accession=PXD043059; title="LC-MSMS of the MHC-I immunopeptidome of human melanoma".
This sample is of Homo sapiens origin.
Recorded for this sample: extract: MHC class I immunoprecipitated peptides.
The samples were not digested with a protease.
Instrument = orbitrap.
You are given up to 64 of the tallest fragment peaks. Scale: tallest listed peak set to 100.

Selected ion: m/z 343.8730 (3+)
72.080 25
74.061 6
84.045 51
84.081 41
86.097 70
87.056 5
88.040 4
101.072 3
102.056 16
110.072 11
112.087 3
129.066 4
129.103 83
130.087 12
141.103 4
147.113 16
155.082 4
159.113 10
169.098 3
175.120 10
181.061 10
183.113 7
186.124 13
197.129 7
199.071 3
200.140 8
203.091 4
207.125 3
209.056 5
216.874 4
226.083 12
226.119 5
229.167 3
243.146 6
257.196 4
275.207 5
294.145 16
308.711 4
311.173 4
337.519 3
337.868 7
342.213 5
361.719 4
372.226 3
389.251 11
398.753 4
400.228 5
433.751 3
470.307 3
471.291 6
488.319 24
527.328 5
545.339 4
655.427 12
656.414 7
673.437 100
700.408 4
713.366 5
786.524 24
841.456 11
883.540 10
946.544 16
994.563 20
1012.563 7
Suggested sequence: ENIGKVNKK
Reliability: near certain
Chemical formula: C44H80N14O14 | Calculated monoisotopic mass: 1028.5978 Da | Matched intensity: 70% | Bond coverage: 7 of 8 | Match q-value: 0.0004 | Protein: Centromere protein C (CENPC, Q03188) | Protein's organism: Homo sapiens | Measured neutral mass: 1028.597 Da
Explained peaks: imm. V = 72.08, y1++ = 74.06, imm. E-H2O = 84.05, imm. K-NH3 = 84.08, imm. L/I = 86.10, imm. N = 87.06, a1 = 102.06, y1-H2O = 129.10, y1-NH3 = 130.09, y1 = 147.11, int. GK = 186.12, b2-H2O = 226.08, int. NK = 243.15, y2-H2O = 257.20, y2 = 275.21, y5++ = 308.71, precursor-H2O+++ = 337.87, int. KVN = 342.21, y3-NH3 = 372.23, y3 = 389.25, y4-H2O = 470.31, y4-NH3 = 471.29, y4 = 488.32, y6-NH3 = 656.41, y6 = 673.44, y7 = 786.52, y8-NH3 = 883.54